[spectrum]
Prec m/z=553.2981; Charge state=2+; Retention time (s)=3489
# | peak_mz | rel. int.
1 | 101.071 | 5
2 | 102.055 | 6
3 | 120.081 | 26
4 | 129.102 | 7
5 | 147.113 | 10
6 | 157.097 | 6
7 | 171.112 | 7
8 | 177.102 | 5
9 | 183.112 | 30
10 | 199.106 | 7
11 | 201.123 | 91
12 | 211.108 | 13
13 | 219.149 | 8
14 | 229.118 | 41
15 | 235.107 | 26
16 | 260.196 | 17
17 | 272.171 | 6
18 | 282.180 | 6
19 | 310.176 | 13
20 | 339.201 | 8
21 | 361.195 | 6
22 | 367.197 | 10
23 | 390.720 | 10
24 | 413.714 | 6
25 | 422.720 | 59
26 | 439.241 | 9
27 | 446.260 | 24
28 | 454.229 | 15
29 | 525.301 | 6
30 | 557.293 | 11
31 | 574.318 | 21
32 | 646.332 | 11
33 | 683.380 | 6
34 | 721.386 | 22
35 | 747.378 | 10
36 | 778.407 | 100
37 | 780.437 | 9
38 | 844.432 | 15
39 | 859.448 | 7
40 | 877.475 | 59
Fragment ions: {"147.113": "y1 +K", "260.196": "y2 +L", "446.260": "y4 +GE", "574.318": "y5 +Q", "721.386": "y6 +F", "361.195": "y6^2+", "778.407": "y7 +G", "877.475": "y8 +V", "439.241": "y8^2+", "229.118": "b2 +EV", "129.102": "y1-H2O", "557.293": "y5-NH3", "211.108": "b2-H2O", "310.176": "b3-H2O", "367.197": "b4-H2O", "102.055": "a1", "201.123": "a2", "157.097": "int(VG)", "101.071": "imm. Q", "120.081": "imm. F"}
Putative peptide: EVVGFQGELK, firm, 99%
Mods: none | Formula: C50H80N12O16 | Monoisotopic mass: 1104.5815 Da | Matched intensity: 66% | Backbone bonds with an ion: 7 of 9 | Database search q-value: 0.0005 | Source protein: GDP-L-fucose synthase (MARPO_0064s0048, A0A2R6WRC1) | Protein positions: 254-263 | Neutral mass: 1104.582 Da | Order not fixed by the main ion series: E1-V2, G7-E8

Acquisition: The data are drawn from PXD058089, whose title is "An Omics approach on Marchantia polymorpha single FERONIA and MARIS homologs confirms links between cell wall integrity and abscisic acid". The sample under study is from Marchantia polymorpha. Sample details: run type: fraction series; material: thallus with rhizoids; pooled conditions: Tak-1, Tak-2, Mpfer-1, Mpmri-1; extract: strong cation exchange fractionation; fraction: SCX fraction 5. Proteolysis: trypsin. Note that the data were acquired on Q Exactive Plus with HCD fragmentation.